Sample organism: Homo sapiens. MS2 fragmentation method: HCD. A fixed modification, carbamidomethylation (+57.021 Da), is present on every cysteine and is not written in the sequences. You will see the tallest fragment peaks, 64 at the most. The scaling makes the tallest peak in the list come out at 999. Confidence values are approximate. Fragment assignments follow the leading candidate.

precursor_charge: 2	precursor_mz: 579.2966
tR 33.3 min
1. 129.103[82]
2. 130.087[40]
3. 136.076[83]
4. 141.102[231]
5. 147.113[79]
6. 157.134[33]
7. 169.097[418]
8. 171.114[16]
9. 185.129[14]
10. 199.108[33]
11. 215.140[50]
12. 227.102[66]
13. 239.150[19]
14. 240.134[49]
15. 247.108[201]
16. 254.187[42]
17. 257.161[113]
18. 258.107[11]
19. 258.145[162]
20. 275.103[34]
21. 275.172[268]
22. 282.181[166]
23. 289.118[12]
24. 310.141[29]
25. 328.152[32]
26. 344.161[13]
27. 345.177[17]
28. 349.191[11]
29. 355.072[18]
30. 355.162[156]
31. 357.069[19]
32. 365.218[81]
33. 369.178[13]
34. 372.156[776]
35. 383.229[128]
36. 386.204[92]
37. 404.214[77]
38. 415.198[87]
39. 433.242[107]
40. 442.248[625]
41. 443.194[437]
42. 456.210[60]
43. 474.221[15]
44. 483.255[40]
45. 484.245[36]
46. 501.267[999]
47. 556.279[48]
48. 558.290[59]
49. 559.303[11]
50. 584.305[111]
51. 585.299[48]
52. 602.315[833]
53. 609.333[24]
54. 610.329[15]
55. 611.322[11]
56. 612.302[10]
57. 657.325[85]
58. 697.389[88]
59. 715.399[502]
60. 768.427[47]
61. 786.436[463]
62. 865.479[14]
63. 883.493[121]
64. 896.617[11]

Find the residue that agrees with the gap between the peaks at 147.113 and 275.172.
The step is 128.059; glutamine (Q) has residue mass 128.059 and matches it.

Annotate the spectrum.
y1 +K (147.113) | y2 +Q (275.172) | y3 +E (404.214) | y4 +P (501.267) | y5 +T (602.315) | y6 +L (715.399) | y7 +A (786.436) | y8 +P (883.493) | y8^2 (442.248) | b2 +[Gln->pyro-Glu]-QY (275.103) | b3 +P (372.156) | b4 +A (443.194) | b5 +L (556.279) | b6 +T (657.325) | y1-H2O (129.103) | y1-NH3 (130.087) | y2-H2O (257.161) | y2-NH3 (258.145) | y3-H2O (386.204) | y4-H2O (483.255) | y4-NH3 (484.245) | y5-H2O (584.305) | y6-H2O (697.389) | y7-H2O (768.427) | y8-H2O (865.479) | y8-H2O^2 (433.242) | a2 (247.108) | a3 (344.161) | a4 (415.198) | internal PA-CO (141.102) | internal AL-CO (157.134) | internal PA (169.097) | internal TP-CO (171.114) | internal AL (185.129) | internal TP (199.108) | internal LT (215.140) | internal PE (227.102) | internal EQ (258.107) | internal PAL (282.181) | internal TPE-H2O (310.141) | internal TPE (328.152) | internal PEQ (355.162) | internal PALT (383.229) | internal TPEQ (456.210) | imm. Y (136.076)

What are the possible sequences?
[Gln->pyro-Glu]-QYPALTPEQK [99%]

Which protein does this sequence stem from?
Fructose-bisphosphate aldolase A (ALDOA, P04075), residues 4 to 13.

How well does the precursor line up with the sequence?
m/z calculated: 579.2955. Resulting error: +1.9 ppm.